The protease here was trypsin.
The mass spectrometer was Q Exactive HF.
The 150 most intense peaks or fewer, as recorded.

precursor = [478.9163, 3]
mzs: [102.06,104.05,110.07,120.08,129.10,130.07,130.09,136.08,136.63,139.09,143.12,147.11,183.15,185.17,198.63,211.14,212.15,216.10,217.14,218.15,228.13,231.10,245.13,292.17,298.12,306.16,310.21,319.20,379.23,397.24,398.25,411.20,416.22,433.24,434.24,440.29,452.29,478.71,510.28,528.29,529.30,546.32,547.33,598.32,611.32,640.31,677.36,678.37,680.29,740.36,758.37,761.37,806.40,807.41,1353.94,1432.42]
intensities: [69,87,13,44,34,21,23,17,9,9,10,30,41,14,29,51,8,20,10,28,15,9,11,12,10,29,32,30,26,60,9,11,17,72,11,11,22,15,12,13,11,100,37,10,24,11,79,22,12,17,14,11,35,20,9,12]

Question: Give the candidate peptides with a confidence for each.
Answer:
* PLVSMTEMLNTAK (confidence 99%)

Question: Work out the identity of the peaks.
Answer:
- 147.11: y1 +K
- 218.15: y2 +A
- 319.20: y3 +T
- 433.24: y4 +N
- 546.32: y5 +L
- 677.36: y6 +M
- 806.40: y7 +E
- 211.14: b2 +PL
- 310.21: b3 +V
- 397.24: b4 +S
- 528.29: b5 +M
- 758.37: b7 +TE
- 129.10: y1-H2O
- 130.09: y1-NH3
- 416.22: y4-NH3
- 529.30: y5-NH3
- 379.23: b4-H2O
- 611.32: b6-H2O
- 740.36: b7-H2O
- 183.15: a2
- 216.10: internal NT
- 228.13: internal LN
- 231.10: internal TE
- 102.06: imm. E
- 104.05: imm. M
- 212.15: b2 13C
- 398.25: b4 13C
- 434.24: y4 13C
- 547.33: y5 13C
- 678.37: y6 13C
- 807.41: y7 13C